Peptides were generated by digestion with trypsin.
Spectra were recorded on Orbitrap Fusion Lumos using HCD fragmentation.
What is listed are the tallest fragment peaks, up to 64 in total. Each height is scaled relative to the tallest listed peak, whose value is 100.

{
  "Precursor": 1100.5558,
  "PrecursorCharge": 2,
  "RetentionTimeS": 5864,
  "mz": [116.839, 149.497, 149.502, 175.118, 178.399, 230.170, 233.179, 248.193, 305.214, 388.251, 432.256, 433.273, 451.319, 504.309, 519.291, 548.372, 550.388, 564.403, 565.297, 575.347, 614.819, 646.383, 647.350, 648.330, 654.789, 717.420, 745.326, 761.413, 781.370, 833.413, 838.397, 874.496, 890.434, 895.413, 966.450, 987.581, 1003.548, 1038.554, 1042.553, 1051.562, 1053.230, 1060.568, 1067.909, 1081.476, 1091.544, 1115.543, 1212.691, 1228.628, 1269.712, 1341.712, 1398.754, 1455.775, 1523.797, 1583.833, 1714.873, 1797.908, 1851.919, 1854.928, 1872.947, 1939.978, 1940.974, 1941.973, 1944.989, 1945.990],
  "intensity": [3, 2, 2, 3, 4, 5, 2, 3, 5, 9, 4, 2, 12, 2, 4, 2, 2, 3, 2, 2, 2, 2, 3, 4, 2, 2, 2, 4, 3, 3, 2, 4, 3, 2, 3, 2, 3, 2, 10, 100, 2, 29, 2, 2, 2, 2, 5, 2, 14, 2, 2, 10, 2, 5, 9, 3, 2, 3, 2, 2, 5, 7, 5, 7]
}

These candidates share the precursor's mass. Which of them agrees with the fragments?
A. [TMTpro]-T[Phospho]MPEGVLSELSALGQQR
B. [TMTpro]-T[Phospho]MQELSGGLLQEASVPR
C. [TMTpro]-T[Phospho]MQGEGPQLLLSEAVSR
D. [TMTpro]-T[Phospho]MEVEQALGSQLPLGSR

(C)
Matched b and y ion counts: 3 for A, 5 for B, 13 for C and 4 for D.

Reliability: firm, 99%
Assignments: [(175.118, "y1"), (305.214, "intact tag"), (432.256, "y4"), (519.291, "b2-H3PO4"), (647.350, "b3-H3PO4"), (648.330, "y6"), (745.326, "b3"), (761.413, "y7"), (833.413, "b5-H3PO4"), (874.496, "y8"), (890.434, "b6-H3PO4"), (987.581, "y9"), (1051.562, "precursor-H3PO4^2+"), (1091.544, "precursor-H2O^2+"), (1115.543, "b8-H3PO4"), (1212.691, "y11"), (1228.628, "b9-H3PO4"), (1269.712, "y12"), (1341.712, "b10-H3PO4"), (1398.754, "y13"), (1455.775, "y14"), (1583.833, "y15"), (1714.873, "y16")]